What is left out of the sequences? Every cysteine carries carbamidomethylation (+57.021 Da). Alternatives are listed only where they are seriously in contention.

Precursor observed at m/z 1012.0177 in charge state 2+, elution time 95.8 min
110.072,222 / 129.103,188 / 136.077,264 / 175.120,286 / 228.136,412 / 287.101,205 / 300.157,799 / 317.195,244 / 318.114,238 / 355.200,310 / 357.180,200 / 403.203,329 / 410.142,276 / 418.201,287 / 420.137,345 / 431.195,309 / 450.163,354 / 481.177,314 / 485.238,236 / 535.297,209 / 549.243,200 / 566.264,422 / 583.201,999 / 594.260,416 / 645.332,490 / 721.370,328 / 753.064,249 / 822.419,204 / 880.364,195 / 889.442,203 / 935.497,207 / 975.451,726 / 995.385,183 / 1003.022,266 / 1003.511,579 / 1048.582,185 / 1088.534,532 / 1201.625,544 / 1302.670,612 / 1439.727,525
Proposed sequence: VQEQVHTLLSQDQAQ[Deamidated]AAR (confidence 55%); else VQEQVHTLLSQDQ[Deamidated]AQAAR (confidence 45%)
Protein match: Cytoskeleton-associated protein 4 (CKAP4, Q07065); Protein positions: 506-523; Species: Homo sapiens
Fragment matches for the leading candidate:
immonium H 110.07
y1 175.12
b2 228.14
y3 317.20
b3 357.18
b4 485.24
y6 645.33
b6 721.37
b7 822.42
b16^2 889.44
b8 935.50
y9 975.45
parent-H2O^2 1003.02
parent-NH3^2 1003.51
b9 1048.58
y10 1088.53
y11 1201.63
y12 1302.67
y13 1439.73

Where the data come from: Organism of origin: Homo sapiens. Experimental condition: material: cell line; strain: IOSE397. The protein sample was treated with trypsin for digestion. The method of fragmentation was HCD.